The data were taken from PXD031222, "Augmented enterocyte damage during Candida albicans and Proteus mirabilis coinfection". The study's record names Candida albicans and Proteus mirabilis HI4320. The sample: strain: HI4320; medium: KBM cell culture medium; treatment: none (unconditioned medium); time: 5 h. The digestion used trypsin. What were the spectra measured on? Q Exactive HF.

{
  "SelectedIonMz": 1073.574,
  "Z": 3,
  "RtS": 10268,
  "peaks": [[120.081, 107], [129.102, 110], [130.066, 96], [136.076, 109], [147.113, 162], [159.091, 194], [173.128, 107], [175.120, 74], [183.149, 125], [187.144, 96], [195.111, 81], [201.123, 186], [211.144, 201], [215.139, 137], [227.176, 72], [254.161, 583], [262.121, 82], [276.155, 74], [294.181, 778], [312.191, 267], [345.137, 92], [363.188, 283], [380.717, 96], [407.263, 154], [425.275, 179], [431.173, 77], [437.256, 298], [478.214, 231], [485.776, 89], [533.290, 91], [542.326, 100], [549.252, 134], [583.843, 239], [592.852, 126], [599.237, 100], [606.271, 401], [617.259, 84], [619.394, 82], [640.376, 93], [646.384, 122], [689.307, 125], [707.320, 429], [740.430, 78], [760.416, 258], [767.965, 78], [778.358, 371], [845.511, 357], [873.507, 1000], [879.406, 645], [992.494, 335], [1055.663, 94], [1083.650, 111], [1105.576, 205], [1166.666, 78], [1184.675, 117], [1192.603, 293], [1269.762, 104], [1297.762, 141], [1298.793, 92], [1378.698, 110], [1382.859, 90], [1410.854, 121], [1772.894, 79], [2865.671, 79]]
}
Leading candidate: RPHAAINLPLTLISLDDWSLITATGADSEK (very strong)
Calculated monoisotopic mass: 3217.6983 Da
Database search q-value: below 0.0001
Protein match: tRNA-modifying protein YgfZ (PMI2017, B4F0N5)
Location: 10-39
Organism: Proteus mirabilis
Fragment ions: 147.113 -> y1 +K, 276.155 -> y2 +E, 363.188 -> y3 +S, 478.214 -> y4 +D, 549.252 -> y5 +A, 606.271 -> y6 +G, 707.320 -> y7 +T, 778.358 -> y8 +A, 879.406 -> y9 +T, 992.494 -> y10 +I, 1105.576 -> y11 +L, 1192.603 -> y12 +S, 1378.698 -> y13 +W, 254.161 -> b2 +RP, 533.290 -> b5 +HAA, 646.384 -> b6 +I, 760.416 -> b7 +N, 380.717 -> b7(2+), 873.507 -> b8 +L, 437.256 -> b8(2+), 485.776 -> b9(2+) +P, 1083.650 -> b10 +L, 542.326 -> b10(2+), 1184.675 -> b11 +T, 592.852 -> b11(2+), 1297.762 -> b12 +L, 1410.854 -> b13 +I, 129.102 -> y1-H2O, 130.066 -> y2-NH3(2+), 689.307 -> y7-H2O, 1166.666 -> b11-H2O, 583.843 -> b11-H2O(2+), 640.376 -> b12-H2O(2+), 845.511 -> a8, 1382.859 -> a13, 173.128 -> IS-CO internal, 183.149 -> LP-CO internal, 187.144 -> LT-CO internal, 201.123 -> IS internal, 211.144 -> LP internal, 215.139 -> LT internal, 227.176 -> LI internal, 294.181 -> PLT-H2O internal, 312.191 -> PLT internal, 425.275 -> LPLT internal, 159.091 -> W immonium